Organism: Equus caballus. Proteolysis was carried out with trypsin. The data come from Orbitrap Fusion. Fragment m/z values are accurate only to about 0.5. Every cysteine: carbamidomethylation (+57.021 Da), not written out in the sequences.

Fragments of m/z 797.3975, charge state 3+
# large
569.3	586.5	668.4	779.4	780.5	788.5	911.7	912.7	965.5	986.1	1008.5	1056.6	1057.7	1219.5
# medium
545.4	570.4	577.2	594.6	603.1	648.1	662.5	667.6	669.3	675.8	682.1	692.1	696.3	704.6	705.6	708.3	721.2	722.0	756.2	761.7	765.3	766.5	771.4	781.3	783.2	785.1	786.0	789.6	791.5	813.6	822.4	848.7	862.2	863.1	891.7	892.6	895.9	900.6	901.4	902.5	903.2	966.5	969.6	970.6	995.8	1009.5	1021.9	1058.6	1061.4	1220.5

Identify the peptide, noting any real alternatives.
LRPSDVPDKYYSFNYEGLAR (0.99)

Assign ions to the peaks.
545.4 [y_5], 569.3 [b_5], 570.4 [b_5 isotope], 586.5 [b_10²⁺], 692.1 [y_11²⁺], 708.3 [y_6], 765.3 [b_7], 785.1 [b_13²⁺], 791.5 [prec-H2O³⁺], 813.6 [y_13²⁺], 822.4 [y_7], 862.2 [y_14²⁺], 911.7 [y_15²⁺], 1008.5 [b_9], 1009.5 [b_9 isotope], 1056.6 [y_9], 1061.4 [y_18²⁺], 1219.5 [y_10], 1220.5 [y_10 isotope]